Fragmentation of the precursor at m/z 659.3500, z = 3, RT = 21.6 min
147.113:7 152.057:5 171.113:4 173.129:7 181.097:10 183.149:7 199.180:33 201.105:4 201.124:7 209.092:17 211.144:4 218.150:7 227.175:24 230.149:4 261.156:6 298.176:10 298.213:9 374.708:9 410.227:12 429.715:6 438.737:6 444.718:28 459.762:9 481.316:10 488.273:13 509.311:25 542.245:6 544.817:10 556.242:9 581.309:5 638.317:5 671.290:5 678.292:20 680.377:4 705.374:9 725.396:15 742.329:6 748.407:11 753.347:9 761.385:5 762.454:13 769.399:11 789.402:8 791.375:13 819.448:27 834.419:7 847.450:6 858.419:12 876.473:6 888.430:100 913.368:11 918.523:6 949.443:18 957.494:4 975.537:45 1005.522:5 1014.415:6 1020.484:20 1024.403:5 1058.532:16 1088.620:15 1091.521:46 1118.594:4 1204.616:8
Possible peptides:
  KHVSPAGAAVGIPLSEDEAK: 0.90
Monoisotopic mass: 1975.0375 Da
Precursor error: -4.7 ppm
Explained intensity: 49%
Backbone bonds with an ion: 9 of 19
Protein: Bifunctional purine biosynthesis protein ATIC (ATIC, P31939)
Protein's organism: Homo sapiens
Neutral mass: 1975.028 Da
Stretches of unproven order: K1-A8, S15-E18
What each peak is:
147.113 7 y1
152.057 5 unknown
171.113 4 int(AV)
173.129 7 unknown
181.097 10 unknown
183.149 7 int(IP-CO)
199.180 33 unknown
201.105 4 unknown
201.124 7 y2-NH3
209.092 17 unknown
211.144 4 int(IP)
218.150 7 y2
227.175 24 unknown
230.149 4 unknown
261.156 6 unknown
298.176 10 int(PLS)
298.213 9 unknown
374.708 9 b8++
410.227 12 b9++
429.715 6 unknown
438.737 6 unknown
444.718 28 y8++
459.762 9 b10++
481.316 10 unknown
488.273 13 b11++
509.311 25 unknown
542.245 6 int(PLSED)
544.817 10 b12++
556.242 9 unknown
581.309 5 unknown
638.317 5 unknown
671.290 5 int(PLSEDE)
678.292 20 y6
680.377 4 unknown
705.374 9 y15-H2O++
725.396 15 unknown
742.329 6 unknown
748.407 11 b8
753.347 9 unknown
761.385 5 unknown
762.454 13 unknown
769.399 11 unknown
789.402 8 unknown
791.375 13 y7
819.448 27 b9
834.419 7 unknown
847.450 6 unknown
858.419 12 unknown
876.473 6 unknown
888.430 100 y8
913.368 11 unknown
918.523 6 b10
949.443 18 unknown
957.494 4 unknown
975.537 45 b11
1005.522 5 unknown
1014.415 6 unknown
1020.484 20 unknown
1024.403 5 unknown
1058.532 16 y10
1088.620 15 b12
1091.521 46 unknown
1118.594 4 unknown
1204.616 8 unknown

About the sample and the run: The sample was prepared from Homo sapiens. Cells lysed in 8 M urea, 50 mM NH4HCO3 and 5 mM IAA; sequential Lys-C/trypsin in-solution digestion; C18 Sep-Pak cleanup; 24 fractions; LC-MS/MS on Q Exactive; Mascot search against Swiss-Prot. Method used for fragmentation: HCD.